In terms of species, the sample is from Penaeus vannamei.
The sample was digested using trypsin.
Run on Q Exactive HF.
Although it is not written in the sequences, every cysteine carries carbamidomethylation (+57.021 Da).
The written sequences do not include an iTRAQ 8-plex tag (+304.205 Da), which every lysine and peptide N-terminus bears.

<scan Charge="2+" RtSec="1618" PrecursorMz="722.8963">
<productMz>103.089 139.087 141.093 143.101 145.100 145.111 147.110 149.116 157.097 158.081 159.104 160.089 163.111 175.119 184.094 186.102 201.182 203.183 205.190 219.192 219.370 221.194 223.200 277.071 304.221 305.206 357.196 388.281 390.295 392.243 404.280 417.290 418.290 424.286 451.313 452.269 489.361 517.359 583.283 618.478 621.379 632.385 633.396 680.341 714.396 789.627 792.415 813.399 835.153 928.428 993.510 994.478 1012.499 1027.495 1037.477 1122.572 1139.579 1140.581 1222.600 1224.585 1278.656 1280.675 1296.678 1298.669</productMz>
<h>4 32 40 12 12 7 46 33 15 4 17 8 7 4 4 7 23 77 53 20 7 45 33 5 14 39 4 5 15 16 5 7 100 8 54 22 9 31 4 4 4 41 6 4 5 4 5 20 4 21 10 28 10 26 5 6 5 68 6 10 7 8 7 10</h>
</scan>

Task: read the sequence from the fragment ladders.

Precursor m/z = 722.8963, charge = 2+, neutral mass = 1443.778 Da.

We read the y series from the C-terminus, starting from water plus a proton (19.018):
y1 451.313: +432.295 = K(+304.21)
y 813.399: +362.086 = a gap (residues unknown)
y 928.428: +115.029 = D
y 1027.495: +99.067 = V
How far from the last y ion to MH+? 417.29 = L/I with the terminal +304.21

Stepping through the b ions from the N-terminus, beginning from a proton (1.007):
b1 418.290: +417.283 = L/I with the terminal +304.21
b2 517.359: +99.069 = V
b3 632.385: +115.026 = D
b4 792.415: +160.030 = C(+57.02)
b6 994.478: +202.063 = maybe A + M, or D + S; order not shown
(MH+ - H2O) less the final b ion: 432.30 = K(+304.21)

That gives LVDC[202.063 Da]K; these steps do not settle the rest. I and L are not distinguished.

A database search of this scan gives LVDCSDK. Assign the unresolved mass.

- SD: calculated 202.059, observed 202.063
Its calculated mass is 1443.785 Da, and the precursor gives 1443.778.

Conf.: 0.95
Interpreted peaks: a1 390.295, b1 418.290, y1 451.313, a2 489.361, b2 517.359, b3 632.385, b4 792.415, y4 813.399, y5 928.428, b6 994.478, y6 1027.495